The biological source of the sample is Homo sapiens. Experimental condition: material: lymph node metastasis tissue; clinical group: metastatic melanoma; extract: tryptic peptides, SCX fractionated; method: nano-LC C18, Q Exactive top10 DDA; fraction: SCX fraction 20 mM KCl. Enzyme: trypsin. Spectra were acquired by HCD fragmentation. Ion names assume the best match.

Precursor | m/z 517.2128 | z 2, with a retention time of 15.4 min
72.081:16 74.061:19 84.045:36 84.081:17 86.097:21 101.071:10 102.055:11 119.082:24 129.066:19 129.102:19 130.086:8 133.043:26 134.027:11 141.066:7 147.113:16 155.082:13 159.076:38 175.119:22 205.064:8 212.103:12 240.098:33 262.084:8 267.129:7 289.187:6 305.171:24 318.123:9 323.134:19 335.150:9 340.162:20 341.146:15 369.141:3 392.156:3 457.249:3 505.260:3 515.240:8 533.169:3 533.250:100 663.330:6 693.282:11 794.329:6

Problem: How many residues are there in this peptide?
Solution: 8 residues.

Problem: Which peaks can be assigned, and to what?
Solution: 175.119 y1 +R | 335.150 y2 +C(cam) | 533.250 y4 +PT | 267.129 y4^2 | 693.282 y5 +C(cam) | 794.329 y6 +T | 240.098 b2 +(pyro)-QQ | 341.146 b3 +T | 318.123 y2-NH3 | 515.240 y4-H2O | 323.134 b3-H2O | 84.045 a1 | 212.103 a2 | 262.084 int TC(cam) | 74.061 immonium T | 101.071 immonium Q | 133.043 immonium C(cam)

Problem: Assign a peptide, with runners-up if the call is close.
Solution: (pyro)-QQTC(cam)PTC(cam)R (prob. 0.99)

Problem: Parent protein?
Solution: E3 ubiquitin-protein ligase synoviolin (SYVN1, Q86TM6), residues 323 to 330.